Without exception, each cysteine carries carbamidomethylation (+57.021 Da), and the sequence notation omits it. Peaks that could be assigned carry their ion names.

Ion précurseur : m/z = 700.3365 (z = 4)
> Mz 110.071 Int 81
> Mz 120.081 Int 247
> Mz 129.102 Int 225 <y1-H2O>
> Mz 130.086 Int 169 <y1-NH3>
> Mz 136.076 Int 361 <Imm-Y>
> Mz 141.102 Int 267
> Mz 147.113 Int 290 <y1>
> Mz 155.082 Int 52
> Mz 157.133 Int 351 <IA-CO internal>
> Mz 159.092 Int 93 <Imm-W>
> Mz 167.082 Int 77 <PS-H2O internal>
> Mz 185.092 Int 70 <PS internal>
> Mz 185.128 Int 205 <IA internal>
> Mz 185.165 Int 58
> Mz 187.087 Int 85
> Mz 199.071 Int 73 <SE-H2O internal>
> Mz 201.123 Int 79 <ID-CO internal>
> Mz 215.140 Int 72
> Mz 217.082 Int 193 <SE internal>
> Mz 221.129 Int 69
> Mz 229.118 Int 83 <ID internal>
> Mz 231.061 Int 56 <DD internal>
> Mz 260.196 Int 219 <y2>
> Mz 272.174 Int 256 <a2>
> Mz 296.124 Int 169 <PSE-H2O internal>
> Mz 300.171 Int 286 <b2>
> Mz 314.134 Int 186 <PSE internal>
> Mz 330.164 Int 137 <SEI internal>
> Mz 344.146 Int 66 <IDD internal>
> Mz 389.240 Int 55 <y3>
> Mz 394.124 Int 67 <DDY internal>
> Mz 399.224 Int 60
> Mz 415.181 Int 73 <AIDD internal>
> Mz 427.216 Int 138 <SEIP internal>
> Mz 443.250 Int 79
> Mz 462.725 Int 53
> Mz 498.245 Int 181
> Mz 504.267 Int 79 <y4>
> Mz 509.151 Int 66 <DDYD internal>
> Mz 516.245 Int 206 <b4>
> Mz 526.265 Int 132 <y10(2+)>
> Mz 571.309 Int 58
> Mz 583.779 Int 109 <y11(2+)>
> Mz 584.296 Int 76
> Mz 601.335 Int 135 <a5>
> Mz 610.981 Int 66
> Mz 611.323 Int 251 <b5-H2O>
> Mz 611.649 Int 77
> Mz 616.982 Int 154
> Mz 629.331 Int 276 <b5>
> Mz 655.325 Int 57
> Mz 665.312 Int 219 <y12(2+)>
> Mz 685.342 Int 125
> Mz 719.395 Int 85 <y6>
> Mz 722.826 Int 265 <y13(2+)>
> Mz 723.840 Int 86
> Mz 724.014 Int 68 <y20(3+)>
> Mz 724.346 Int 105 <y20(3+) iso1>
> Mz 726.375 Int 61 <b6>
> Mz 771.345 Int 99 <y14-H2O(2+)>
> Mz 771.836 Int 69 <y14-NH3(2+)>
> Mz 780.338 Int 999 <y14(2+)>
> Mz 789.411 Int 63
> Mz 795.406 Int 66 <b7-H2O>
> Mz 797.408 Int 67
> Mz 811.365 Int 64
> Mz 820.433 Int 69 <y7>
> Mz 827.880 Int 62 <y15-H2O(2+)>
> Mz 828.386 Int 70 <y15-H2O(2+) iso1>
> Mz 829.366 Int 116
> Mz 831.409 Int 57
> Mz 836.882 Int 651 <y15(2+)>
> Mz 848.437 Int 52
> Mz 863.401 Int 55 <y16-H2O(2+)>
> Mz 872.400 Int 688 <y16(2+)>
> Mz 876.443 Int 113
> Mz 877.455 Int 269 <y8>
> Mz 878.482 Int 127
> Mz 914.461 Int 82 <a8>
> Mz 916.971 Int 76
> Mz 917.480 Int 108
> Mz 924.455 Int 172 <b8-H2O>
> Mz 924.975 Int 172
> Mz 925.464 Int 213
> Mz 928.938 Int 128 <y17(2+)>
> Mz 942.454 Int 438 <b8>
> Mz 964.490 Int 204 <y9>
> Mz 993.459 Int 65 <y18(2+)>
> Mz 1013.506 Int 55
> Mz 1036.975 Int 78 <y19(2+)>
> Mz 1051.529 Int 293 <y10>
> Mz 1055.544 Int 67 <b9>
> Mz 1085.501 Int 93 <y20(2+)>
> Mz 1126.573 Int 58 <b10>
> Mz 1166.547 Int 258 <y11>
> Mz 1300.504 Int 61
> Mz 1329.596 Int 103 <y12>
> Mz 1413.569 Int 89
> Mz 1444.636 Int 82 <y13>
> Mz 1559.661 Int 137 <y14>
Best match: LWSEIPSEIAIDDYDSSGTSKDEIK
Match confidence: 99%
Mods: none
Molecular formula: C122H188N28O47
Calculated mass: 2797.3182 Da
Mass error: -0.5 ppm
Share of listed intensity explained: 77%
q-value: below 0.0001

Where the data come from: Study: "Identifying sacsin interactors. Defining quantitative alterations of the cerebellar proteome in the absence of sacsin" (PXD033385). The study covers Homo sapiens and Mus musculus. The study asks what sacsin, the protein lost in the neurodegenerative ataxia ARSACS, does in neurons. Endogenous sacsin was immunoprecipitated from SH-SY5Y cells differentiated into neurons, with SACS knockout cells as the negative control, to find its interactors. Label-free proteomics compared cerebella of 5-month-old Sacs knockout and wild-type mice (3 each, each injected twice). Mouse cerebellum lysed in 8 M urea, in-solution trypsin digestion, label-free nLC-ESI-MS/MS on Orbitrap Exploris 480; sacsin immunoprecipitation eluates from differentiated SH-SY5Y cells analysed on Q Exactive HF. Sample details: strain: C57BL/6; material: cerebellum; genotype: Sacs knockout; extract: whole tissue lysate (8 M urea); method: Orbitrap Exploris 480. The proteins were cleaved with trypsin. Fragmentation was done with HCD.